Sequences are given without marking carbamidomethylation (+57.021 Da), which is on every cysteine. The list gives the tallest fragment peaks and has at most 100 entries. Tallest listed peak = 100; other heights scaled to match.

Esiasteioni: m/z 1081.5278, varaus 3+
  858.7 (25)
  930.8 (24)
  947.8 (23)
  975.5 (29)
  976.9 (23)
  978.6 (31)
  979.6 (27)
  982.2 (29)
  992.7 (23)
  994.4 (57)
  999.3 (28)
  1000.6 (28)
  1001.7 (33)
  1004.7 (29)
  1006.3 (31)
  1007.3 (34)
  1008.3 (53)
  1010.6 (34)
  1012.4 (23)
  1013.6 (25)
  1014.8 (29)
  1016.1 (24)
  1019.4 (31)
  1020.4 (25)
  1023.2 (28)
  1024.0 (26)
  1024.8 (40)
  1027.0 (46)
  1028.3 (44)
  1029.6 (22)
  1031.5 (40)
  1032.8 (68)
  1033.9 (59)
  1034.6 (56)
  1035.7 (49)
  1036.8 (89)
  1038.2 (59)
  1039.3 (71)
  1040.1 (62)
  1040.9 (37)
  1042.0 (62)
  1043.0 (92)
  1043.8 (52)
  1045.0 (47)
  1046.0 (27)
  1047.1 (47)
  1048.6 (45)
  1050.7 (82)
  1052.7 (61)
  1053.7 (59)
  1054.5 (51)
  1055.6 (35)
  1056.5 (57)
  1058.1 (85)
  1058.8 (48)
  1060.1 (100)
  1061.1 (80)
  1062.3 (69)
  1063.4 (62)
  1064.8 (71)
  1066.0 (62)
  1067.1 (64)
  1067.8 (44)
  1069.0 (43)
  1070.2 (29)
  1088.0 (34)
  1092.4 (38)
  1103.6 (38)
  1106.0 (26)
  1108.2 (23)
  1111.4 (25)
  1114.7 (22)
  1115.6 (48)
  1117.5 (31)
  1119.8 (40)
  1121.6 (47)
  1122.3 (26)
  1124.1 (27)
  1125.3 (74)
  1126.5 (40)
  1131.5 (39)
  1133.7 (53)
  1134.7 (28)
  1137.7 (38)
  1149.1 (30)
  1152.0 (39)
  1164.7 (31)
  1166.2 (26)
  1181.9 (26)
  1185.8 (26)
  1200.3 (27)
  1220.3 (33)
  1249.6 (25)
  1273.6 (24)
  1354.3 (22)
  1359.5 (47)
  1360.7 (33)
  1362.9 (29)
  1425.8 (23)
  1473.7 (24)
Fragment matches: 994.4 = y9 | 1359.5 = y12 | 1181.9 = b21++ | 1125.3 = b20++ or y10 | 1360.7 = y12 iso1
Hits:
1) YSGKDGNNTQLSKTEFLSFMNTELAAFTK: 60%

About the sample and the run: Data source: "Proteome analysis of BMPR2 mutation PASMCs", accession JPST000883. The sample is from Mus musculus. Experimental condition: material: pulmonary artery smooth muscle cells; treatment: hypoxia. Protein cleavage by trypsin. Measurements were performed with Orbitrap Fusion ETD as the instrument. Fragment tolerance: 0.5 m/z.